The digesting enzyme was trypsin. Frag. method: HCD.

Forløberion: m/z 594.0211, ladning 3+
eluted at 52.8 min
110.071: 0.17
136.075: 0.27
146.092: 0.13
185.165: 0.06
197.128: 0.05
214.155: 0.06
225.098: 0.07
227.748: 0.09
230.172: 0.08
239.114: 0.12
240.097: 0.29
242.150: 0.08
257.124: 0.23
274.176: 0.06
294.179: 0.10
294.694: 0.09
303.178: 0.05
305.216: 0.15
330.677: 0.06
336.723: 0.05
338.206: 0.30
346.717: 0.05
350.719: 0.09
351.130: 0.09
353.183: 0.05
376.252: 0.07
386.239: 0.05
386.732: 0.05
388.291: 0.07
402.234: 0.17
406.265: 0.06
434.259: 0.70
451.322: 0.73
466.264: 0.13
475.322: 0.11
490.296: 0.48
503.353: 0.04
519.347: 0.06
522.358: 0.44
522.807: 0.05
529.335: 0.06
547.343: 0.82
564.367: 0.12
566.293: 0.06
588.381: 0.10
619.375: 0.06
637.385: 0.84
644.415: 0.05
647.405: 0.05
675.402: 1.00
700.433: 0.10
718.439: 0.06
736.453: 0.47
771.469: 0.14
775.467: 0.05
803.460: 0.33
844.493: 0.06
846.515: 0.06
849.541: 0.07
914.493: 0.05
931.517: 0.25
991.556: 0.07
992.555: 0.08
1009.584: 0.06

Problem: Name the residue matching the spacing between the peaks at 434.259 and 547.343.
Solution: Observed difference: 113.084. Matching residue: leucine or isoleucine (L/I). Residue mass: 113.084.

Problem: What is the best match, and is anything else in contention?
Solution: [TMTpro]-ELQQQLVDAK[TMTpro] (confident)

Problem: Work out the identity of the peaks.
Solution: 214.155 (LQ-CO internal) | 242.150 (LQ internal) | 257.124 (QQ internal) | 305.216 (cleaved tag) | 406.265 (a1) | 434.259 (b1) | 451.322 (y1) | 519.347 (a2) | 522.358 (y2) | 529.335 (b2-H2O) | 547.343 (b2) | 619.375 (y3-H2O) | 637.385 (y3) | 647.405 (a3) | 675.402 (b3) | 718.439 (y4-H2O) | 736.453 (y4) | 775.467 (a4) | 803.460 (b4) | 849.541 (y5) | 914.493 (b5-NH3) | 931.517 (b5)

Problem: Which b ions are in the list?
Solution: b1, b2, b3, b4 and b5.

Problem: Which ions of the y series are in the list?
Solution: y1, y2, y3, y4 and y5.

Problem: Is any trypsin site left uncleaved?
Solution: No, none.